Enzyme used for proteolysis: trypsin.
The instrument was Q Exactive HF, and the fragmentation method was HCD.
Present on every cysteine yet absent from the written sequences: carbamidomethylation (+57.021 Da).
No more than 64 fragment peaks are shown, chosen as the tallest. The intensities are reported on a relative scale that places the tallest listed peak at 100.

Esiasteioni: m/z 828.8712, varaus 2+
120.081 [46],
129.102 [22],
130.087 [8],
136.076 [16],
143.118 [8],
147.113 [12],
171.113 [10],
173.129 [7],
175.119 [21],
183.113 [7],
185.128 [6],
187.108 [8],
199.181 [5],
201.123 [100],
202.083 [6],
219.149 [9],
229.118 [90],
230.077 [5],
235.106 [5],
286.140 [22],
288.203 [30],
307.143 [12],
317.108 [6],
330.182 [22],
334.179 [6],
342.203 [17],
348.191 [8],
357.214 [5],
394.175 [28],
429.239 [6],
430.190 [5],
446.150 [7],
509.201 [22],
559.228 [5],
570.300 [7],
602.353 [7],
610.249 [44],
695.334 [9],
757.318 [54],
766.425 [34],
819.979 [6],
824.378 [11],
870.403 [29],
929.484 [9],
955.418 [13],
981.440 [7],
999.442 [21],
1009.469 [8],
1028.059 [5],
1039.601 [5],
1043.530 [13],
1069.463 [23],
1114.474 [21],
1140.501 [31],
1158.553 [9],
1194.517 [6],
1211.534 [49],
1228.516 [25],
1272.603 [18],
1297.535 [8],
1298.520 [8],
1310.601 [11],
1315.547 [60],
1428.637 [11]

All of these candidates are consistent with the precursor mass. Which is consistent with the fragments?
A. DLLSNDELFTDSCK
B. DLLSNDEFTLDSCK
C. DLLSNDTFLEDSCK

Select A (DLLSNDELFTDSCK).

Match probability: 99%
Explained peaks: 120.081 [imm F]; 129.102 [y1-H2O]; 130.087 [y1-NH3]; 147.113 [y1]; 201.123 [a2]; 202.083 [int. SN]; 229.118 [b2]; 230.077 [int. ND]; 307.143 [y2]; 317.108 [int. SND]; 342.203 [b3]; 394.175 [y3]; 429.239 [b4]; 430.190 [int. LSND]; 446.150 [int. SNDE]; 509.201 [y4]; 610.249 [y5]; 757.318 [y6]; 870.403 [y7]; 981.440 [y8-H2O]; 999.442 [y8]; 1114.474 [y9]; 1228.516 [y10]; 1297.535 [y11-H2O]; 1298.520 [y11-NH3]; 1315.547 [y11]; 1428.637 [y12]
Apparently also in the isolation window: LSFVAANMEYEDIR (2+, m/z 829.41): 175.119 [y1]; 288.203 [y2]; 348.191 [b3]; 695.334 [y5]; 824.378 [y6]; 955.418 [y7]; 1069.463 [y8]; 1140.501 [y9]; 1211.534 [y10]; 1310.601 [y11]